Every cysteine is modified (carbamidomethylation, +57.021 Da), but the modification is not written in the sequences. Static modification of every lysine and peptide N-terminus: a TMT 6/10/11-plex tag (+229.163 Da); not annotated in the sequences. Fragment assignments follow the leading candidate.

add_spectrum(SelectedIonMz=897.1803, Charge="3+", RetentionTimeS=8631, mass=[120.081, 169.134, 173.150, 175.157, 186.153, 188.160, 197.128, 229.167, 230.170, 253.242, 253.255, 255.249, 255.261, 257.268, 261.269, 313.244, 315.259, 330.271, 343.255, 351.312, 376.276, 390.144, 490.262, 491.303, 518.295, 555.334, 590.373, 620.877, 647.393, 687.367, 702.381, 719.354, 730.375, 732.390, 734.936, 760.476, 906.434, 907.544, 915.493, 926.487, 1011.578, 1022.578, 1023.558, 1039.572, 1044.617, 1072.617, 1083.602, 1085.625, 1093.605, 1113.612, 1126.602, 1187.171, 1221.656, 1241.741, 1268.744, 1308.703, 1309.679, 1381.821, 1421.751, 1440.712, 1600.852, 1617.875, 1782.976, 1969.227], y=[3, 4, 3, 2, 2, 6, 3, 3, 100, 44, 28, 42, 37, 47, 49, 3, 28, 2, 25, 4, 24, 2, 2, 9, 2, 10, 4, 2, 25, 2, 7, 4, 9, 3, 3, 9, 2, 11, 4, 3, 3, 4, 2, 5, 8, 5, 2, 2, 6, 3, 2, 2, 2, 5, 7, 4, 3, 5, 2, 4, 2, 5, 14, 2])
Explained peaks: imm F = 120.081 | tag ion = 230.170 | a1 = 315.259 | b1 = 343.255 | y1 = 376.276 | y2 = 491.303 | b3 = 555.334 | y3 = 590.373 | y4 = 647.393 | y11-H2O++ = 702.381 | internal PDCK = 730.375 | b9++ = 734.936 | y5 = 760.476 | y6 = 907.544 | y7 = 1022.578 | b5 = 1072.617 | y8 = 1093.605 | y9 = 1221.656 | b7 = 1268.744 | y10 = 1308.703 | b8 = 1381.821 | y13-NH3 = 1600.852 | b12 = 1782.976
Top candidate: LPDCKPVLSQADFIGVDK
Assignment confidence: 0.99
Mods: only the fixed ones | Formula: C113[13C]12H204N25[15N]3O34S | Error: +2.3 ppm | Cleavages seen: 14 of 17 | Stretches of unproven order: P2-D3, C4-K5, P6-V7

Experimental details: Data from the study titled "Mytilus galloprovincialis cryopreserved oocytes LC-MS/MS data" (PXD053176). Sample: Mytilus galloprovincialis. Sample details: material: oocytes; multiplexed conditions: seawater control, DMSO 1.5 M, ethylene glycol 1.5 M, each cryoprotectant with flash freezing or monitored slow freezing; fraction: 6. Proteolytic enzyme: trypsin. Run on LTQ Orbitrap Elite.